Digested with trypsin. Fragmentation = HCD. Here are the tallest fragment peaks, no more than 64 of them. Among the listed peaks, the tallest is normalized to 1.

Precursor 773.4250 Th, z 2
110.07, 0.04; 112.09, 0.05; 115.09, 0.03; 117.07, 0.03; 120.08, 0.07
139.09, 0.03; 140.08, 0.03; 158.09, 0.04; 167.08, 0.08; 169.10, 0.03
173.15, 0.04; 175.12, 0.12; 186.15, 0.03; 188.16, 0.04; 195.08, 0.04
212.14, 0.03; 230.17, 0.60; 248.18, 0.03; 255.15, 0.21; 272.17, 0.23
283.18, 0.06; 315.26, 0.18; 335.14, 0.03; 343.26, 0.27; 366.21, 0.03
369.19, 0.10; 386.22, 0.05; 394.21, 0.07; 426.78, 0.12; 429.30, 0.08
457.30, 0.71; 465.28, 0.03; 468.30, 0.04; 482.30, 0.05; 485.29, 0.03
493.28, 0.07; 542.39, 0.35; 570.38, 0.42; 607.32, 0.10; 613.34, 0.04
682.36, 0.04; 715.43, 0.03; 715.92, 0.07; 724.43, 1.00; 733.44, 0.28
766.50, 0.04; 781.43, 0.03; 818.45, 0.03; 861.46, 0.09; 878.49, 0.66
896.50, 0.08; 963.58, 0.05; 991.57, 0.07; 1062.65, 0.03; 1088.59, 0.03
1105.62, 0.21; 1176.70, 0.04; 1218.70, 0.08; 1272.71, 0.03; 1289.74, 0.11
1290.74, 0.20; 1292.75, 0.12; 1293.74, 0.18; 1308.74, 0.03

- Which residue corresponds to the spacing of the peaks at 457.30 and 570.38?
  Gap 113.08: leucine or isoleucine (L/I), residue mass 113.08.

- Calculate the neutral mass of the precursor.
  Evaluating 2 × (m/z − 1.00728) gives 1544.835 Da.

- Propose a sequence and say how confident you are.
  [TMT6plex]-LNIPVS[Phospho]QVNPR
Probability: 99%

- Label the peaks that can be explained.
  imm(R-NH3): 112.09
y(1)-NH3: 158.09
y(1): 175.12
cleaved tag: 230.17
y(2)-NH3: 255.15
y(2): 272.17
a(1): 315.26
b(1): 343.26
y(3)-NH3: 369.19
y(3): 386.22
a(2): 429.30
b(2): 457.30
y(4): 485.29
a(3): 542.39
b(3): 570.38
y(5): 613.34
y(6)-H3PO4: 682.36
precursor-H3PO4²⁺: 724.43
b(5): 766.50
y(7)-H3PO4: 781.43
y(8)-H3PO4: 878.49
b(7)-H3PO4: 963.58
y(9)-H3PO4: 991.57
b(8)-H3PO4: 1062.65
y(10)-H3PO4: 1105.62
b(9)-H3PO4: 1176.70

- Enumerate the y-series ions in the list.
  y1, y2, y3, y4 and y5.